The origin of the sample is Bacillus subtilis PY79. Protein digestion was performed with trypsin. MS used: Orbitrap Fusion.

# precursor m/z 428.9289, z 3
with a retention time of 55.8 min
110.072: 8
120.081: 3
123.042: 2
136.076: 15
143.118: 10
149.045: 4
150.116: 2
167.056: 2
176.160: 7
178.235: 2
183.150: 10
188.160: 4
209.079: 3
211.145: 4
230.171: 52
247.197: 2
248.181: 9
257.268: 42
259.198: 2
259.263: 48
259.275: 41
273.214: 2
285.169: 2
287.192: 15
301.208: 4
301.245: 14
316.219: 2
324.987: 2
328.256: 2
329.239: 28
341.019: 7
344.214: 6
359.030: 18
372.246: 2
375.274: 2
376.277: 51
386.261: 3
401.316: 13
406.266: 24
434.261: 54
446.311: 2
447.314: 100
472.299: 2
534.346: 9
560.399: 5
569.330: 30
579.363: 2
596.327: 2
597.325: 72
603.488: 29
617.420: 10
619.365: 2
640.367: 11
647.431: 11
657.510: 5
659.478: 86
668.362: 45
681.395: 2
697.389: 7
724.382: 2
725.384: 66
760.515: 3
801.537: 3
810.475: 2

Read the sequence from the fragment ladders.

The uncharged mass of the precursor at m/z 428.9289 (3+) is 1283.765 Da.

y ladder (C-terminus first), start = water + proton (19.018):
y1 376.277: +357.259 = K(+229.16)
y2 447.314: +71.037 = A
y3 560.399: +113.085 = L/I
y4 617.420: +57.021 = G
Spacing between the final y ion and MH+: 667.35 = an unassigned stretch

b ladder, starting at 1.007 for a proton, read from the N-terminus:
b1 287.192: +286.185 = G with the terminal +229.16
b2 434.261: +147.069 = F
b3 597.325: +163.064 = Y
b4 668.362: +71.037 = A
b5 725.384: +57.022 = G
From the last b ion up to MH+ less water: 541.38 = an unassigned stretch

The peptide matched here is [TMT6plex]-GFYAGIAK[TMT6plex]; its mass is calculated as 1283.764 Da. Telling L from I takes more than these masses.

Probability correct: 0.99
Peak identities: 447.314 [y2] | 597.325 [b3] | 725.384 [b5] | 434.261 [b2] | 230.171 [tag ion] | 376.277 [y1] | 668.362 [b4] | 569.330 [a3] | 406.266 [a2] | 287.192 [b1] | 136.076 [immonium Y] | 640.367 [a4] | 617.420 [y4] | 697.389 [a5] | 560.399 [y3] | 120.081 [immonium F] | 259.198 [a1]